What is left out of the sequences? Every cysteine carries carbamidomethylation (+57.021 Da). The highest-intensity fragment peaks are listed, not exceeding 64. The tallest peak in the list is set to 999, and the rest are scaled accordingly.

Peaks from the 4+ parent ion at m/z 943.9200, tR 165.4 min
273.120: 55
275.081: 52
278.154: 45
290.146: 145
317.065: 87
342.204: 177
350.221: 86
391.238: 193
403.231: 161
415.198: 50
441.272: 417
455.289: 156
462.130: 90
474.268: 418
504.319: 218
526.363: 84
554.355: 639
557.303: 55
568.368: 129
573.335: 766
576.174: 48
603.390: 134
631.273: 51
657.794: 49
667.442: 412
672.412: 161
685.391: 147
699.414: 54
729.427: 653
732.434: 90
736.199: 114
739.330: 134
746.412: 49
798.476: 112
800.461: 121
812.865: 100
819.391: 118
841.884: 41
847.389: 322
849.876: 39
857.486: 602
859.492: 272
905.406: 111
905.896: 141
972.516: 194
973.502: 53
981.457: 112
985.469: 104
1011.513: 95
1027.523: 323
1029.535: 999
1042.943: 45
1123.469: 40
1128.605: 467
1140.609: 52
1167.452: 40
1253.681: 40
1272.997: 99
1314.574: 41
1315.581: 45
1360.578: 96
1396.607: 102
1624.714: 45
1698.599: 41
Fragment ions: 290.146 (y2 +DR); 403.231 (y3 +L); 474.268 (y4 +A); 573.335 (y5 +V); 672.412 (y6 +V); 729.427 (y7 +G); 800.461 (y8 +A); 857.486 (y9 +G); 972.516 (y10 +D); 1029.535 (y11 +G); 1128.605 (y12 +V); 350.221 (b3 +LVH); 847.389 (b7); 657.794 (b12(2+)); 739.330 (b13(2+) +Y); 1624.714 (b14 +F); 812.865 (b14(2+)); 905.406 (b16(2+) +GQ); 1272.997 (b23(2+)); 273.120 (y2-NH3); 1011.513 (y11-H2O); 415.198 (b7-H2O(2+)); 819.391 (a7); 275.081 (int CGG); 462.130 (int CGED); 631.273 (int PPSGEY)
What it could be: {"LVHDMNHPPSGEYFGQCGGCGEDVVGDGAGVVALDR via the M+1 peak": 0.85}
Mods: only the fixed ones
Intensity explained: 55%
Cleavages seen: 18 of 35
Observed mass: 3771.651 Da (M+1 peak)

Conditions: Taxonomy: Homo sapiens. Recorded for this sample: material: eutopic endometrial stromal cells; method: SILAC spike-in standard, Q Exactive LC-MS/MS. The digestion used trypsin. Frag. method: HCD.